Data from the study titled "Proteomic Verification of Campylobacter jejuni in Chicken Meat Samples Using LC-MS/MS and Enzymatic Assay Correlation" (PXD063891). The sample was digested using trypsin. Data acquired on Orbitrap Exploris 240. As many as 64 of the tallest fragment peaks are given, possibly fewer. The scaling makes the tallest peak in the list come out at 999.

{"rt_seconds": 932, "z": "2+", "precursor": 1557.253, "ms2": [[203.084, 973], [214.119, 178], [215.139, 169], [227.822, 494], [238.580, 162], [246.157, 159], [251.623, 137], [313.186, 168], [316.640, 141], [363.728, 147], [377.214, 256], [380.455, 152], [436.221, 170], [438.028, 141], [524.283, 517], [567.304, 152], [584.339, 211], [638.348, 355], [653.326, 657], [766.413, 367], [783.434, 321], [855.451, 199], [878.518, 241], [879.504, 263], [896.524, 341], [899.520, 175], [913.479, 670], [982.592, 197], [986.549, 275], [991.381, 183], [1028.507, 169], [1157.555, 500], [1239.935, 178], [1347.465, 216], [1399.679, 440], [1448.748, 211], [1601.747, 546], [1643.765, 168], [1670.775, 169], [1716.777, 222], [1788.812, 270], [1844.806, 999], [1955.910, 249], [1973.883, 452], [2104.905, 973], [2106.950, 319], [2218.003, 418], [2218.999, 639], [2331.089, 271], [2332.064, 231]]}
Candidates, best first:
- VNVGTLAQLIMEGADSDEIEDFIEFTTR (very high, 99%)
Molecular formula: C135H213N33O49S
Calculated mass: 3112.4911 Da
Share of listed intensity explained: 65%
Bond coverage: 18 of 27
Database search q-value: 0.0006
Measured neutral mass: 3112.491 Da
Order not shown by the fragments: V1-N2, G4-L6, A7-Q8, G13-A14, S16-D17, E18-I19, T26-R28
Peaks accounted for: {"y3": 377.214, "y4": 524.283, "y5": 653.326, "y6": 766.413, "y7": 913.479, "y8": 1028.507, "y9": 1157.555, "y11": 1399.679, "y13": 1601.747, "y14": 1716.777, "y16": 1844.806, "y17": 1973.883, "y18": 2104.905, "y19": 2218.003, "y20": 2331.089, "b2": 214.119, "b3": 313.186, "b6": 584.339, "b8": 783.434, "b9": 896.524, "b6-NH3": 567.304, "b7-NH3": 638.348, "b9-H2O": 878.518, "b9-NH3": 879.504, "int. TL": 215.139, "y19 13C": 2218.999}